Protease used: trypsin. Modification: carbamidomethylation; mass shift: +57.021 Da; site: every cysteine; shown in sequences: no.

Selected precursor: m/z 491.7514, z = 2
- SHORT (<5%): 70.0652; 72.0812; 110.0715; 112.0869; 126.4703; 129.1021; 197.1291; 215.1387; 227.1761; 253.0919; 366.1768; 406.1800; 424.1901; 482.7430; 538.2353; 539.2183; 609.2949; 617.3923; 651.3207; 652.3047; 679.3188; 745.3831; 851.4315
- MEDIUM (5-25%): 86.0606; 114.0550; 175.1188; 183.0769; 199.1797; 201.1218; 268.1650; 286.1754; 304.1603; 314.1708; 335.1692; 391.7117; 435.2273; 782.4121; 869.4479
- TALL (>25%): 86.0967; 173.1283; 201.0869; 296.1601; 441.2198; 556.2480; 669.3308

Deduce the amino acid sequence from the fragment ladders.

A precursor at m/z 491.7514 with charge 2+ means a neutral mass of 981.488 Da.

y series from the C-terminal end, starting value H2O + H+ (19.018):
y1 175.1188: +156.1010 = R
y2 304.1603: +129.0415 = E
y3 441.2198: +137.0595 = H
y4 556.2480: +115.0282 = D
y5 669.3308: +113.0828 = L/I
y6 782.4121: +113.0813 = L/I
y7 869.4479: +87.0358 = S
From the end of the y ladder to the whole peptide (MH+): 113.05 = A with the terminal +42.01

b ions read from the N-terminal end; the starting point is a proton (1.007):
b1 114.0550: +113.0477 = A with the terminal +42.01
b2 201.0869: +87.0319 = S
b3 314.1708: +113.0839 = L/I

The spectrum is assigned to [+42.0106]-ASLIDHER, calculated mass 981.488 Da. The mass differences alone cannot distinguish L from I.

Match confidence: 0.99
Fragment annotation: 86.0606 = a1, 86.0967 = imm L/I, 110.0715 = imm H, 112.0869 = imm R-NH3, 114.0550 = b1, 173.1283 = internal SL-CO, 175.1188 = y1, 183.0769 = b2-H2O, 199.1797 = internal LI-CO, 201.0869 = b2, 201.1218 = internal SL, 227.1761 = internal LI, 253.0919 = internal DH, 286.1754 = a3, 296.1601 = b3-H2O, 304.1603 = y2, 314.1708 = b3, 335.1692 = y5²⁺, 366.1768 = internal IDH, 391.7117 = y6²⁺, 424.1901 = y3-NH3, 435.2273 = y7²⁺, 441.2198 = y3, 482.7430 = precursor-H2O²⁺, 538.2353 = y4-H2O, 539.2183 = y4-NH3, 556.2480 = y4, 651.3207 = y5-H2O, 652.3047 = y5-NH3, 669.3308 = y5, 782.4121 = y6, 851.4315 = y7-H2O, 869.4479 = y7